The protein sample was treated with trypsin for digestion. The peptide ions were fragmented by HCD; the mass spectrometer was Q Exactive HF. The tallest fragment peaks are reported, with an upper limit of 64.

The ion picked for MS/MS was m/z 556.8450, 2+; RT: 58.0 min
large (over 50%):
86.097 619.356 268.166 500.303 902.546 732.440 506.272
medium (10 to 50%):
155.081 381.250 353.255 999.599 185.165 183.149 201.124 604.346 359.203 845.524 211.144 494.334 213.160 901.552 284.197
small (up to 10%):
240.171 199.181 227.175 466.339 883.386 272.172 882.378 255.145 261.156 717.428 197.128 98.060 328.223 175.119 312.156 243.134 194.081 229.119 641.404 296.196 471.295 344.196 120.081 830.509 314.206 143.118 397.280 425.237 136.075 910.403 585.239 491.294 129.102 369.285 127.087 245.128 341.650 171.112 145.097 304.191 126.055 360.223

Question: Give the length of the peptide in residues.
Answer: 10 residues in total.

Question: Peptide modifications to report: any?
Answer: No, nothing to report.

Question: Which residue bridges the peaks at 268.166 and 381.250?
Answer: Difference 113.084, in line with leucine or isoleucine (L/I) (residue mass 113.084).

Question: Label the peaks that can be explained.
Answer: 86.097 immonium L/I; 120.081 immonium F; 127.087 PG-CO internal; 143.118 GL-CO internal; 155.081 PG internal; 171.112 GL internal; 175.119 y(1); 183.149 a(2); 199.181 LI-CO internal; 211.144 b(2); 227.175 LI internal; 240.171 a(3); 255.145 y(2)-NH3; 268.166 b(3); 272.172 y(2); 353.255 a(4); 359.203 y(3); 381.250 b(4); 466.339 a(5); 491.294 y(9)-H2O^2; 494.334 b(5); 500.303 y(9)^2; 506.272 y(4); 619.356 y(5); 641.404 PGLILF internal; 732.440 y(6); 845.524 y(7); 902.546 y(8); 999.599 y(9)

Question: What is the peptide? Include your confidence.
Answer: {"IPGLILFSPR": 0.99}
Apparently also in the isolation window: LVALLPFVNK (2+, m/z 557.35): 213.160 b(2); 261.156 y(2); 284.197 b(3); 360.223 y(3); 397.280 b(4); 604.346 y(5); 717.428 y(6); 830.509 y(7); 901.552 y(8)